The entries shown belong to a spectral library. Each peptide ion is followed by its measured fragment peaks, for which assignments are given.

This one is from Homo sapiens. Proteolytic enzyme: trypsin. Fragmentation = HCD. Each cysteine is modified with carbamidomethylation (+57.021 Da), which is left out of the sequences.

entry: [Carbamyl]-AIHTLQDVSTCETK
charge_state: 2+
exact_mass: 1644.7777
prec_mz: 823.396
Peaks
129.1020 <304> "y_1-H2O"
187.1080 <144> "int VS"
248.1605 <327> "y_2"
337.1974 <96> "a_3"
365.1918 <550> "b_3"
432.1897 <140>
466.2406 <419> "b_4"
561.3149 <117> "b_5-H2O"
579.3271 <98> "b_5"
612.3151 <142>
616.2939 <280>
638.2846 <97> "y_5"
660.8188 <101>
677.8492 <313>
700.8254 <313> "y_12-H2O²⁺"
701.3296 <335> "y_12-NH3²⁺"
709.8297 <999> "y_12²⁺"
725.3127 <342> "y_6"
730.3710 <99>
749.3440 <92>
757.8709 <132> "y_13-NH3²⁺"
760.4326 <357>
766.3749 <143> "y_13²⁺"
792.8842 <138>
793.3842 <311>
801.8868 <535>
802.3936 <617>
805.3704 <102> "b_7-NH3"
805.8859 <105>
814.3901 <455> "p-H2O²⁺"
814.8876 <668> "p-NH3²⁺"
815.8810 <241>
825.0549 <107>
921.4706 <146> "b_8"
939.4012 <260> "y_8"
1067.4668 <362> "y_9"
1180.5496 <402> "y_10"
1281.6047 <566> "y_11"
1418.6604 <94> "y_12"
1419.6587 <110> "y_12+i"
P(correct): 99%

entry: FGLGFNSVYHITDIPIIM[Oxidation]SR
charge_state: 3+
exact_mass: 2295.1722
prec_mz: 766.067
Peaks
102.0553 <166>
104.0534 <239> "immonium M"
110.0718 <249> "immonium H"
120.0809 <999> "immonium F"
129.1023 <203>
133.1276 <69>
136.0760 <437> "immonium Y"
157.1336 <135>
183.1499 <123>
187.1439 <183> "int IT-CO"
201.1243 <161>
205.0969 <353> "b_2"
215.1401 <70> "int IT"
228.1346 <82> "int GLG"
366.7078 <248> "y_6²⁺"
494.2777 <71>
653.8550 <69>
656.3483 <340> "y_11²⁺"
668.4099 <261> "y_6-CH4SO"
726.3493 <67> "b_13²⁺"
732.4101 <624> "y_6"
758.4124 <81>
812.4337 <151>
887.9586 <116> "b_16²⁺"
888.4578 <155> "b_16²⁺+i"
899.4672 <71>
918.4394 <81>
923.4572 <73>
958.5038 <137>
960.5240 <79> "y_8"
961.4940 <137> "y_16²⁺"
962.5049 <155>
990.0082 <446> "y_17²⁺"
990.5070 <628> "y_17²⁺+i"
997.5665 <72> "y_9-CH4SO"
1007.5422 <199>
1046.5337 <74> "y_18²⁺"
1061.5621 <172> "y_9"
1062.5673 <205> "y_9+i"
1075.0461 <217> "y_19²⁺"
P(correct): 99%

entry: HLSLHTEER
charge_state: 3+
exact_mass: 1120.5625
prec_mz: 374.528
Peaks
84.0447 <70> "immonium E-H2O"
84.0812 <101>
86.0968 <226> "immonium L/I"
110.0715 <999> "immonium H"
120.0809 <386>
129.0658 <55>
129.1021 <55>
147.1126 <67>
173.1286 <61> "int LS-CO"
175.1191 <106> "y_1"
201.1231 <44> "int LS"
223.1553 <103> "a_2"
240.0978 <55>
249.1223 <127>
251.1502 <142> "b_2"
277.1178 <57>
294.6654 <58> "b_5²⁺"
304.1613 <118> "y_2"
327.1541 <171> "y_5-H2O²⁺"
336.1574 <84> "y_5²⁺"
338.1824 <54> "b_3"
358.0681 <35>
364.7056 <37>
368.5246 <287> "p-H2O³⁺"
414.2386 <41>
427.2104 <55> "y_7-H2O²⁺"
428.2245 <105>
433.2026 <54> "y_3"
433.2549 <73> "b_4-H2O"
436.2169 <46> "y_7²⁺"
451.2668 <73> "b_4"
468.2462 <39>
469.7553 <40>
478.7621 <54>
483.7526 <49> "y_8-H2O²⁺"
485.2675 <80>
488.3181 <37>
534.2513 <207> "y_4"
541.3095 <34>
547.2919 <38>
P(correct): 99%

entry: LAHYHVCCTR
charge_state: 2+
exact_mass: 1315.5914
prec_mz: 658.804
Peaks
110.0718 <999> "immonium H"
129.1025 <80>
138.0668 <80>
157.1333 <51> "a_2"
158.0926 <19> "y_1-NH3"
169.1331 <39>
175.1196 <132> "y_1"
181.1083 <19> "int AH-CO"
209.1040 <124> "int AH"
243.1071 <50>
271.1390 <33>
273.1349 <211> "int HY-CO"
278.1971 <19>
301.1298 <299> "int HY"
304.1774 <130> "b_3-H2O"
312.1553 <142>
322.1874 <702> "b_3"
347.2280 <43>
372.1661 <56> "int AHY"
397.2442 <49>
399.1963 <41>
400.1569 <19>
420.1757 <58>
425.2368 <68>
436.1952 <41> "y_3"
457.2567 <127> "a_4"
462.2554 <65>
485.2518 <104> "b_4"
512.2747 <56>
566.7433 <63> "y_8²⁺"
579.2007 <36> "y_4-NH3"
594.3121 <59> "a_5"
596.2285 <259> "y_4"
622.3043 <50> "b_5"
695.2966 <358> "y_5"
721.3802 <32> "b_6"
815.3249 <55> "y_6-NH3"
832.3560 <928> "y_6"
995.4197 <619> "y_7"
1132.4496 <45>
P(correct): 99%